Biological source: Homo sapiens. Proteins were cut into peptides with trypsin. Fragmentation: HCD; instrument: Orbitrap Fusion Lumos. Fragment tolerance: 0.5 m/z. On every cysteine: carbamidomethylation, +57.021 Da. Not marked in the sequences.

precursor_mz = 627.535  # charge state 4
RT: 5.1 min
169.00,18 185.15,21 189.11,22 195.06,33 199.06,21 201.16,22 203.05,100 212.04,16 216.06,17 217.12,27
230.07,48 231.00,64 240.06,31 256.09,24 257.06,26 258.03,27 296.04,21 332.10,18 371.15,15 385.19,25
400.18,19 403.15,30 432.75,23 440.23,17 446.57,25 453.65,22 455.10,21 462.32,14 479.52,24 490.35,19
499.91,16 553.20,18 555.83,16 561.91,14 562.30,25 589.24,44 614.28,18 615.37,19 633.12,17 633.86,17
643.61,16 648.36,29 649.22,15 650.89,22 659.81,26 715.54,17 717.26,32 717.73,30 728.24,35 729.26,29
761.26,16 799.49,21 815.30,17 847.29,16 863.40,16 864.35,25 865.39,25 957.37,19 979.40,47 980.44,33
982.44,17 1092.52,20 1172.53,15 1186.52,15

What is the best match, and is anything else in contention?
TQDNRNNNSQQDIDSENMKQK (firm)

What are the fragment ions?
b2 = 230.07, y8 = 979.40, y8 iso1 = 980.44, y3 = 403.15, y5 = 648.36, y7 = 864.35, y3-18 = 385.19, y7^2 = 432.75, b11^2 = 650.89, y9 = 1092.52, y8^2 = 490.35, b8 = 957.37, b5 = 615.37, a7 = 815.30, y14^3 = 555.83, b2-18 = 212.04, y5 iso1 = 649.22

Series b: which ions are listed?
b2, b5, b8 and b11.

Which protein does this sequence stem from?
Biorientation of chromosomes in cell division protein 1-like 1 (BOD1L1, Q8NFC6), residues 1137 to 1157.